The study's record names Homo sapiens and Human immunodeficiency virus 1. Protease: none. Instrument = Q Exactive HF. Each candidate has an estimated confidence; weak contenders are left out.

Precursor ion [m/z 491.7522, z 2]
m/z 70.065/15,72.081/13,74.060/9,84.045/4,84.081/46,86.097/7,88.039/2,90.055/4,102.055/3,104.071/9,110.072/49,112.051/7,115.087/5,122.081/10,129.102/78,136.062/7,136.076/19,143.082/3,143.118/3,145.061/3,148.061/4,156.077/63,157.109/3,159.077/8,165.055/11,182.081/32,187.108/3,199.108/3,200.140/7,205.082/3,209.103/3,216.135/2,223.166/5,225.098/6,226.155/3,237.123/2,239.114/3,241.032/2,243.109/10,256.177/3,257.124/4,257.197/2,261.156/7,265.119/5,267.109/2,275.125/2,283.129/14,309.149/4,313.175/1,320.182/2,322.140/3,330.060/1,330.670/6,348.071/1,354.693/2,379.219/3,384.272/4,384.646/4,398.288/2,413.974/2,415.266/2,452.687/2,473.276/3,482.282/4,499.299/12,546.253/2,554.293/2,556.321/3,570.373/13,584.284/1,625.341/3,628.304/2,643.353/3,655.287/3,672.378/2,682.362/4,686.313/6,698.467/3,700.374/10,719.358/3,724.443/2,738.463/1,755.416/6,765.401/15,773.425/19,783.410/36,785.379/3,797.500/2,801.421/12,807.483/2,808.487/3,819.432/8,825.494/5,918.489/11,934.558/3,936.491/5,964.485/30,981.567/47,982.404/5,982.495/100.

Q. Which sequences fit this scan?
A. RVKDGSGTY 99%

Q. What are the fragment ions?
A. 182.081 is y1, 283.129 is y2, 256.177 is b2, 384.272 is b3, 499.299 is b4, 556.321 is b5, 643.353 is b6, 700.374 is b7, 801.421 is b8, 265.119 is y2-H2O, 322.140 is y3-H2O, 625.341 is b6-H2O, 313.175 is b6-H2O²⁺, 682.362 is b7-H2O, 783.410 is b8-H2O, 672.378 is a7, 773.425 is a8, 982.495 is parent, 72.081 is V immonium, 74.060 is T immonium, 84.081 is K-NH3 immonium, 88.039 is D immonium, 136.076 is Y immonium

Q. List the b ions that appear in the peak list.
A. b2, b3, b4, b5, b6, b7 and b8.

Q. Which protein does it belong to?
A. Ubiquitin carboxyl-terminal hydrolase 13 (USP13, Q92995, Homo sapiens), residues 798 to 806.